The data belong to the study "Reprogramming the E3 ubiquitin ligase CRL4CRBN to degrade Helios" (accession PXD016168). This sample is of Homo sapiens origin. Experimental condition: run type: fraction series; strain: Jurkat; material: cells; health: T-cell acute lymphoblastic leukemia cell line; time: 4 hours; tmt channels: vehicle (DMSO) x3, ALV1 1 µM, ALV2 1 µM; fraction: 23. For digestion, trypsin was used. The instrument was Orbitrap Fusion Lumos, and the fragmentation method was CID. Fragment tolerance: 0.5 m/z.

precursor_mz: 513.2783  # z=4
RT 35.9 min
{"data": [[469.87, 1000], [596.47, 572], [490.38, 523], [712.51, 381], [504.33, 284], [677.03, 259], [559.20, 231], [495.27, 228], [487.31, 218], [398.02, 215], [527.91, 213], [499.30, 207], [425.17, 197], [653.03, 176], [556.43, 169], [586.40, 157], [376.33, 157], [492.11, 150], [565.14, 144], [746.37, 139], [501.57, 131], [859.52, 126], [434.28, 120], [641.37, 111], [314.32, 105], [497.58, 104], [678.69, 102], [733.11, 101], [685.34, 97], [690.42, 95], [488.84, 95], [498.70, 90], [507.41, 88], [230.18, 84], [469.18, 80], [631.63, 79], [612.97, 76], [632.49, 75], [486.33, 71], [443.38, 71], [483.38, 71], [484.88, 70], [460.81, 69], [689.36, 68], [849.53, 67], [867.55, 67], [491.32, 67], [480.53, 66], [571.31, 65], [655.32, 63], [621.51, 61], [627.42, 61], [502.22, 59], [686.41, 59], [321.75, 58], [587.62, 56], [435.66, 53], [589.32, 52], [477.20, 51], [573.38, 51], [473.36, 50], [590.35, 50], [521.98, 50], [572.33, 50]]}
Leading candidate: [TMT6plex]-QEVC[Carbamidomethyl]IHDLQAHNK[TMT6plex]
Match confidence: firm
Other possibilities: none close
Error: +0.5 ppm | Matched intensity: 51% | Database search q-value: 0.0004 | Organism: Homo sapiens | Measured neutral mass: 2049.084 Da | Residues whose order the peaks leave open: Q1-E2
Labelled peaks:
ion	m/z
y3^2 or y6^3	314.32
y1	376.33
y6^2	469.87
y2-NH3	473.36
b2	487.31
y2	490.38
y2 isotope	491.32
y7^2	527.91
b7^2	556.43
b3	586.40
y8^2	596.47
b8^2	612.97
y3	627.42
y9^2	653.03
b9^2	677.03
b10^2	712.51
y10^2	733.11
b4	746.37
b5	859.52